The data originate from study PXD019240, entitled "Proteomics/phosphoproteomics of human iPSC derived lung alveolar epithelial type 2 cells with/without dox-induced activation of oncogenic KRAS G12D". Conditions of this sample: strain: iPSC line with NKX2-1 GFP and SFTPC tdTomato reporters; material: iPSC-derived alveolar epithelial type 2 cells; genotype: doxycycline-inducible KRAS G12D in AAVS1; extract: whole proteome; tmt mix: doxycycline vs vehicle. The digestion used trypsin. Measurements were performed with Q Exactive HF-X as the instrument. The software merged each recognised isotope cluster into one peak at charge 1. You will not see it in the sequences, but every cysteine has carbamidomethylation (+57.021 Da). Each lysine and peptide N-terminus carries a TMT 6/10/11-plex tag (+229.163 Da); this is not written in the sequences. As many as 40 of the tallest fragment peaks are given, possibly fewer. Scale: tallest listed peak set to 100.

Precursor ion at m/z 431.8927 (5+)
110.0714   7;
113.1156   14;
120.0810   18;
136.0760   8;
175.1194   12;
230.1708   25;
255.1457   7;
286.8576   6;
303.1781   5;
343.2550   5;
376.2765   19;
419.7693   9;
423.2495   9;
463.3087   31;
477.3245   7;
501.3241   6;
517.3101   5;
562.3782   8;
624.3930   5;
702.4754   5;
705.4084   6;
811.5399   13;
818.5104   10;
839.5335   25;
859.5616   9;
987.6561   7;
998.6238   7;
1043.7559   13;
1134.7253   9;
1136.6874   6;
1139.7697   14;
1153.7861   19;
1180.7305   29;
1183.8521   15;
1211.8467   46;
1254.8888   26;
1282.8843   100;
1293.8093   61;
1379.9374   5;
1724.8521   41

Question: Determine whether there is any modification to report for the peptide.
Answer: No, nothing to report.

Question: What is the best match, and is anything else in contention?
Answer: KKVPAAPITVSK
Certainty: 99%
Competing matches: none

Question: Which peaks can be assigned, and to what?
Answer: 376.2765 y_1, 463.3087 y_2, 562.3782 y_3, 1043.7559 b_3, 1211.8467 b_5, 1282.8843 b_6, 1379.9374 b_7, 1183.8521 a_5, 1254.8888 a_6, 230.1708 whole tag

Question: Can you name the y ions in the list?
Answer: y1, y2 and y3.

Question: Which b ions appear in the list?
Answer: b3, b5, b6 and b7.

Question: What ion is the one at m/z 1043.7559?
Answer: m/z 1043.7559: b_3, the first 3 residues (KKV), charge 1+.

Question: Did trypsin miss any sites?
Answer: The missed-cleavage count is 2, with no cut after K1 and K2.